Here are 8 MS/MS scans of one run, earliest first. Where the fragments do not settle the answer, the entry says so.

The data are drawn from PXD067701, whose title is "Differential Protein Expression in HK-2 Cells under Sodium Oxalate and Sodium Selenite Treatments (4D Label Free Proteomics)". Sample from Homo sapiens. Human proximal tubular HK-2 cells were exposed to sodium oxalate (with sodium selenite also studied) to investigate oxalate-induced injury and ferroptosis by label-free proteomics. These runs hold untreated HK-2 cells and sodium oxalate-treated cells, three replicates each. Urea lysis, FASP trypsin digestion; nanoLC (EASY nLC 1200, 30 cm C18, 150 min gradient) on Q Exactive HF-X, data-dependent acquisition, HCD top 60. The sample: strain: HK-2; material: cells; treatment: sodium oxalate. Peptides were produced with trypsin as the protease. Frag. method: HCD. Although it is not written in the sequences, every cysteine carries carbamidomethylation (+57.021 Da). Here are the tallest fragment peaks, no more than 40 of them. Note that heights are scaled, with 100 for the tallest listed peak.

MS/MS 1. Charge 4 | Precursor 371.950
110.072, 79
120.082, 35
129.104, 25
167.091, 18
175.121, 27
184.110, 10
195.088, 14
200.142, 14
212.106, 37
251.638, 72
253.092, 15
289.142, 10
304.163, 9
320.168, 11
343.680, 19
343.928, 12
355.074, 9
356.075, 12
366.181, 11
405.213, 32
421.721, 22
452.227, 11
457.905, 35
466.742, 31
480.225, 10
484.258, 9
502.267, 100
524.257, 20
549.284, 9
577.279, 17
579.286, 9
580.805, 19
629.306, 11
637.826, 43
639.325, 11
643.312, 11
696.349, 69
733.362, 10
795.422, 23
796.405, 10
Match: LPNLDHVGHPTER
Confidence in the match: firm
Competing matches: none
Labelled peaks: 502.267 y4; 110.072 imm H; 251.638 y4++; 696.349 y6; 637.826 y11++; 212.106 int PN; 457.905 y12+++; 405.213 y3; 466.742 y8++; 175.121 y1; 795.422 y7; 524.257 y9++; 343.680 y12++++; 580.805 y10++; 577.279 int PNLDH; 195.088 int GH; 343.928 y12++++ iso1; 366.181 int LDH; 320.168 y5++; 639.325 y5; 629.306 y11-NH3++; 184.110 int PN-CO; 480.225 int NLDH; 304.163 y2; 484.258 y4-H2O

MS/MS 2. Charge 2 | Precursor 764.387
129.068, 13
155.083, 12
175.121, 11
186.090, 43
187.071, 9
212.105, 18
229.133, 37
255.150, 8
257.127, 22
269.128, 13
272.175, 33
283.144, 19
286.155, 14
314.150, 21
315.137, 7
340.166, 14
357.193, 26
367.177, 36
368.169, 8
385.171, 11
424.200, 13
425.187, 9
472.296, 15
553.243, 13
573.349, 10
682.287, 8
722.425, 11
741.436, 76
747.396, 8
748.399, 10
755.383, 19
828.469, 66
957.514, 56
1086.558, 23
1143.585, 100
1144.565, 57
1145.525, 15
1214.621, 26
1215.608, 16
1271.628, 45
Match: GAGAGAGEESPATSLPR
Confidence in the match: firm
Competing matches: none
Labelled peaks: 1143.585 y11; 741.436 y7; 828.469 y8; 957.514 y9; 186.090 b3; 229.133 a4; 367.177 b6-H2O; 272.175 y2; 1214.621 y12; 1086.558 y10; 257.127 b4; 314.150 b5; 755.383 parent-H2O++; 472.296 y4; 286.155 a5; 129.068 b2; 553.243 b8-H2O; 424.200 b7-H2O; 175.121 y1; 573.349 y5; 255.150 y2-NH3; 682.287 b9-H2O; 315.137 int GAGE

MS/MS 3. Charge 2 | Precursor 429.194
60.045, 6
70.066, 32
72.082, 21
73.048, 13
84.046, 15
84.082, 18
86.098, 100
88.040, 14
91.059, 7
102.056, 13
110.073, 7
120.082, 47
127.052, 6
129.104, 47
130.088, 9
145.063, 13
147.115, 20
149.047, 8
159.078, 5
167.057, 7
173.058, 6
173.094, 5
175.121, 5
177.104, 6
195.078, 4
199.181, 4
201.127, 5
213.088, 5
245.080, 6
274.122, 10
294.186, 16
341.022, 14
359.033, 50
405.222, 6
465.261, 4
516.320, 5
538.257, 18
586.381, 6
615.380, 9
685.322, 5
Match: DGFDEFK
Confidence in the match: good
Competing matches: none
Labelled peaks: 129.104 y1-H2O; 120.082 imm F; 147.115 y1; 538.257 y4; 84.082 imm K-NH3; 294.186 y2; 84.046 imm E-H2O; 88.040 a1; 102.056 imm E; 145.063 a2; 130.088 y1-NH3; 405.222 y3-H2O; 173.058 b2; 685.322 y5

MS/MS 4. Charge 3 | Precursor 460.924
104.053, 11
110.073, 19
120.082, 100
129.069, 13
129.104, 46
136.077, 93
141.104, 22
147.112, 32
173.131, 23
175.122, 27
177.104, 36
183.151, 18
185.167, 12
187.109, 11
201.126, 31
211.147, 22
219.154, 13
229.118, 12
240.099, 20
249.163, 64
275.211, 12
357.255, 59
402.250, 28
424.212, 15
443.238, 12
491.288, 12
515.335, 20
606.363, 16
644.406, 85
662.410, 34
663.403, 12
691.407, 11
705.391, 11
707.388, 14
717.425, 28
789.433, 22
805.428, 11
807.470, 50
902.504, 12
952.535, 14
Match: IDSLFNTVTDKK
Confidence in the match: fair
Competing matches: none
Labelled peaks: 120.082 imm F; 129.104 y1-H2O; 147.112 y1; 201.126 a2; 275.211 y2; 491.288 y4; 229.118 b2; 691.407 y6; 187.109 y3-NH3++; 805.428 y7

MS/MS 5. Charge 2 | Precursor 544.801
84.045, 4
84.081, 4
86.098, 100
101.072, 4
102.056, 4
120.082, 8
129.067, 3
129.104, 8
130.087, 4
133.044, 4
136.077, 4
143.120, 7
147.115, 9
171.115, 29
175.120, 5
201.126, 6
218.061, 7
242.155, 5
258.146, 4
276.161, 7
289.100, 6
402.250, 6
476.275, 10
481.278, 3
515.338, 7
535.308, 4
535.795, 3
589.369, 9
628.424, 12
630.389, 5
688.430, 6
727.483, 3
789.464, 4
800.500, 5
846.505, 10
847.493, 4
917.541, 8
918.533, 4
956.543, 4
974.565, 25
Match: CGAGLAAIVEK
Confidence in the match: firm
Competing matches: none
Labelled peaks: 86.098 imm L/I; 171.115 int GL; 147.115 y1; 129.104 y1-H2O; 218.061 b2; 276.161 y2; 143.120 int GL-CO; 289.100 b3; 242.155 int AGL; 630.389 y6; 800.500 y8; 258.146 y2-H2O; 133.044 a1; 84.081 imm K-NH3; 101.072 int GA-CO; 130.087 y1-NH3; 84.045 imm E-H2O; 102.056 imm E; 535.795 parent-H2O++; 129.067 int GA

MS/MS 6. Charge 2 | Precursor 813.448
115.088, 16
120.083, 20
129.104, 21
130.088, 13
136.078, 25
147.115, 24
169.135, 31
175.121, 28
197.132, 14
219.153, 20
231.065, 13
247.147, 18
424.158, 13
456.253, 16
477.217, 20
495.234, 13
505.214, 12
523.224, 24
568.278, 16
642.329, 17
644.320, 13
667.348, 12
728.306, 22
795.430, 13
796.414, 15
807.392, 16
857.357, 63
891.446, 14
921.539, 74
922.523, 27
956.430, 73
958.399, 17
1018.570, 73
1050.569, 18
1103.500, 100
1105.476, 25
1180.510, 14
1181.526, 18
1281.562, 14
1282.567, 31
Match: FVESLEPSHVVQVR
Confidence in the match: tentative
Competing matches: none
Labelled peaks: 921.539 y8; 175.121 y1; 219.153 a2; 120.083 imm F; 1050.569 y9; 247.147 b2

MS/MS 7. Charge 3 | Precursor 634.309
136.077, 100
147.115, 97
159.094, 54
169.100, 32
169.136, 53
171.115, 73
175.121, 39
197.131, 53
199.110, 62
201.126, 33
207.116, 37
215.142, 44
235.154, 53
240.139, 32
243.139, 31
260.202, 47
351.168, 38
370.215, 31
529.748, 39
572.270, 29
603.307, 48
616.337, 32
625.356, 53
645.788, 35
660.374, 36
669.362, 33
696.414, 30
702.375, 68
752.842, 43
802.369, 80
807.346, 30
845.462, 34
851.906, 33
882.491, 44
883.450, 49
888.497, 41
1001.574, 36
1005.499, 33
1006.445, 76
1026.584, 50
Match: TPVVVDFHAQWCGPCK
Confidence in the match: good
Competing matches: none
Labelled peaks: 147.115 y1; 802.369 y13++; 1006.445 y8; 171.115 a2; 199.110 b2; 159.094 imm W; 752.842 y12++; 645.788 y10++; 851.906 y14++; 807.346 y6

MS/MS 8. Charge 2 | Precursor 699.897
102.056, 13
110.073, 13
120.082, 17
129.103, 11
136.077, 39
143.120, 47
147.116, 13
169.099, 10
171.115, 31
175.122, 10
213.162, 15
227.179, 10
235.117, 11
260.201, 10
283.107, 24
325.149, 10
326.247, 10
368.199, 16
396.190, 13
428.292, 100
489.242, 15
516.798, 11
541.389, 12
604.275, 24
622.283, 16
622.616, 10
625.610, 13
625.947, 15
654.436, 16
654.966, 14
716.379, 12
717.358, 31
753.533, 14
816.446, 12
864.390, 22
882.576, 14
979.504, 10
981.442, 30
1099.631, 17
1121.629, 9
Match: GLEGCEVLIPALK
Confidence in the match: firm
Competing matches: none
Labelled peaks: 428.292 y4; 143.120 a2; 171.115 b2; 1099.631 y10; 753.533 y7; 882.576 y8; 102.056 imm E; 147.116 y1; 129.103 y1-H2O; 326.247 int VLI; 260.201 y2